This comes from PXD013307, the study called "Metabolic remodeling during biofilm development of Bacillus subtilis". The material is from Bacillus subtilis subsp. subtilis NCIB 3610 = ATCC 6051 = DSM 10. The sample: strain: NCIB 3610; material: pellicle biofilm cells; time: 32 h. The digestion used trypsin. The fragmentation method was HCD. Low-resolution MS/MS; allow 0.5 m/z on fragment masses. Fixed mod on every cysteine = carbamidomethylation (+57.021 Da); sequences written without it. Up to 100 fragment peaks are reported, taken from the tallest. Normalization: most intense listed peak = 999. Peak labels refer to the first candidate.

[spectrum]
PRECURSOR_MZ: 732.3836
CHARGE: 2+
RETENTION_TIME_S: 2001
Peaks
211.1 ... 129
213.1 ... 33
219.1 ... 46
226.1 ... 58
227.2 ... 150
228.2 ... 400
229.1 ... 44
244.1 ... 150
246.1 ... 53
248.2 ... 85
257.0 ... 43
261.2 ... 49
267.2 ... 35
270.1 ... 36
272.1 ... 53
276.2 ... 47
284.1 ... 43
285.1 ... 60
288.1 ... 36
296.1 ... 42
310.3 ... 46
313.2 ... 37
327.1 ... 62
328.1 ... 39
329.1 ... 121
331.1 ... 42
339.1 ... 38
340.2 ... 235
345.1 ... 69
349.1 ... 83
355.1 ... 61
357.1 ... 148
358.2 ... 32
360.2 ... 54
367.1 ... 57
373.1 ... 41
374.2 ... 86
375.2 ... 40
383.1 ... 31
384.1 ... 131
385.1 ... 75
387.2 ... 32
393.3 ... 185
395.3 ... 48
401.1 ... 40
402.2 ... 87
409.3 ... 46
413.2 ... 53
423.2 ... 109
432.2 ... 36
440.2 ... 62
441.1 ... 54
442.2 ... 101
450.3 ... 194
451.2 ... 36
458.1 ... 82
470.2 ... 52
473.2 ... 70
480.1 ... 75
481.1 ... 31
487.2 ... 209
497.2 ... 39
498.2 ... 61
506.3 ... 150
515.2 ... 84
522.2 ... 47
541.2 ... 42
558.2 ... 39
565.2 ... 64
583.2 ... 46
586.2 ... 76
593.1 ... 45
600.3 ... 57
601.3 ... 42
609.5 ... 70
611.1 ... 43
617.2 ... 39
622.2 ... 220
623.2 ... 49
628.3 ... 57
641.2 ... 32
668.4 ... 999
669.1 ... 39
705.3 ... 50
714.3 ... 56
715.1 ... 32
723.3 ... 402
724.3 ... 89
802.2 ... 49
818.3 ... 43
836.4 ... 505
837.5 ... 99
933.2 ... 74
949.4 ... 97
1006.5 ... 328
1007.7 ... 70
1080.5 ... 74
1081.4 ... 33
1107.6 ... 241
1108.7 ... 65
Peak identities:
y2 +TK	248.2
y3 +T	349.1
y4 +T	450.3
y6 +GD	622.2
y8 +LT	836.4
y9 +I	949.4
y10 +G	1006.5
y11 +T	1107.6
b2 +LN	228.2
b3 +E	357.1
b4 +T	458.1
b5 +G	515.2
b6 +I	628.3
y4-H2O	432.2
b2-NH3	211.1
b3-H2O	339.1
b3-NH3	340.2
b4-H2O	440.2
b5-H2O	497.2
b5-NH3	498.2
a3	329.1
a5	487.2
b3 M+1	358.2
y4 M+1	451.2
y6 M+1	623.2
y8 M+1	837.5
y10 M+1	1007.7
y11 M+1	1108.7
Top hit: LNETGILTGDTTTK, 0.99
Chemical formula: C61H106N16O25
Bond coverage: 9 of 13
Observed mass: 1462.753 Da